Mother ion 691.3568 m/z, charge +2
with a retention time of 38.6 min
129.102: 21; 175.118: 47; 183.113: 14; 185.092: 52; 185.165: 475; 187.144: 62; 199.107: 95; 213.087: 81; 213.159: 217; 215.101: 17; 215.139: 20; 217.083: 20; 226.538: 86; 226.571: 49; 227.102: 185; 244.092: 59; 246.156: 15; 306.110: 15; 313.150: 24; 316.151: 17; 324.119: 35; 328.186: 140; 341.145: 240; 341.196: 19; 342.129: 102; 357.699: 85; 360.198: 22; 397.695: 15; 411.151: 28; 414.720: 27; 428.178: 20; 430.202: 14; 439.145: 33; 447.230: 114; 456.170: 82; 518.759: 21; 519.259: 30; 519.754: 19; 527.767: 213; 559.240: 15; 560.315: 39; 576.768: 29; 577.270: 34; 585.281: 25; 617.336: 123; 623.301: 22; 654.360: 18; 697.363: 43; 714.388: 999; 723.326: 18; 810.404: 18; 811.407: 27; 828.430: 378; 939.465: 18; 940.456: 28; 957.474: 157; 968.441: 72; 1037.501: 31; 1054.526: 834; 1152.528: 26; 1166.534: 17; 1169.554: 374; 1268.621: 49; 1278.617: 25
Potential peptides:
1. IVDPENPGLSNAR: confident, 99%
Formula: C58H96N18O21; Precursor mass error: -0.5 ppm; Intensity explained: 89%; Backbone bonds with an ion: 12 of 12; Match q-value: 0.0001; Species: Fervidobacterium pennivorans; Observed mass: 1380.699 Da
Annotation: y1 (175.118), y2 (246.156), y3 (360.198), y4 (447.230), y5 (560.315), y6 (617.336), y7 (714.388), y7 2+ (357.699), y8 (828.430), y8 2+ (414.720), y9 (957.474), y10 (1054.526), y10 2+ (527.767), y11 (1169.554), y11 2+ (585.281), y12 (1268.621), b2 (213.159), b3 (328.186), y4-NH3 (430.202), y7-NH3 (697.363), y8-NH3 (811.407), y9-H2O (939.465), y9-NH3 (940.456), y10-NH3 (1037.501), y10-H2O 2+ (518.759), y10-NH3 2+ (519.259), y11-NH3 (1152.528), y11-NH3 2+ (576.768), a2 (185.165), internal-DP-CO (185.092), internal-PE-CO (199.107), internal-DP (213.087), internal-VD (215.101), internal-PE (227.102), internal-EN (244.092), internal-DPE-H2O (324.119), internal-PEN (341.145), internal-DPE (342.129), internal-DPEN (456.170), y11-NH3 2+ isotope (577.270)

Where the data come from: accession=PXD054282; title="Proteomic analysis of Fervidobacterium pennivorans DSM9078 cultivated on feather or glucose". Source organism: Fervidobacterium pennivorans DSM 9078. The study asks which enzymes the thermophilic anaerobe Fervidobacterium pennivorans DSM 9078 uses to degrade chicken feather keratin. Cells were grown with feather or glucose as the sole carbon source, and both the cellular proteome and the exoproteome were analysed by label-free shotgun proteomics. Sample conditions: strain: DSM 9078; genome: CP003260. The enzyme used for digestion was trypsin. Acquisition instrument: Orbitrap Exploris 480.